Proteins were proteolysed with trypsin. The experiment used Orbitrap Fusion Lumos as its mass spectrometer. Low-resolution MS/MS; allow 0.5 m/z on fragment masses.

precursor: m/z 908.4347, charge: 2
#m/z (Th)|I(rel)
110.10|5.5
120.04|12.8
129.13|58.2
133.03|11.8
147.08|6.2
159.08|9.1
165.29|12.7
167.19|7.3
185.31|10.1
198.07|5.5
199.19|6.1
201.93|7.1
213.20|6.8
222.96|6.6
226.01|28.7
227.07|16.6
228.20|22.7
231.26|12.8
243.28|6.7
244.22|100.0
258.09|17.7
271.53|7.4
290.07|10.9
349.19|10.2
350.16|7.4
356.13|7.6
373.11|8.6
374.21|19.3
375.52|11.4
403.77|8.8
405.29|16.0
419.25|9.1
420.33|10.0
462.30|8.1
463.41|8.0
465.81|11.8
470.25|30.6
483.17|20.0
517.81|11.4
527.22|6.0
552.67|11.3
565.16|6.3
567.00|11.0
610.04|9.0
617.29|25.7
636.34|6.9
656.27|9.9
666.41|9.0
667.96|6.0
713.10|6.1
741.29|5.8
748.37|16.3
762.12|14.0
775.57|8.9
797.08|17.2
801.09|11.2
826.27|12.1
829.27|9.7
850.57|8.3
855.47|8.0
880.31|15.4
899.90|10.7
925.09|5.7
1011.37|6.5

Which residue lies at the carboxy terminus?
K, lysine.

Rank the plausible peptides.
SAVKNEEYFMFPEPK
Conf.: firm

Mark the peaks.
y2 244.22; y1-H2O 129.13; y4 470.25; y5 617.29; b5-NH3 483.17; b3 258.09; y6 748.37; imm(F) 120.04; b2 159.08; y3 373.11; y3-NH3 356.13; y1 147.08; b7-NH3 741.29

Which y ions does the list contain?
y1, y2, y3, y4, y5 and y6.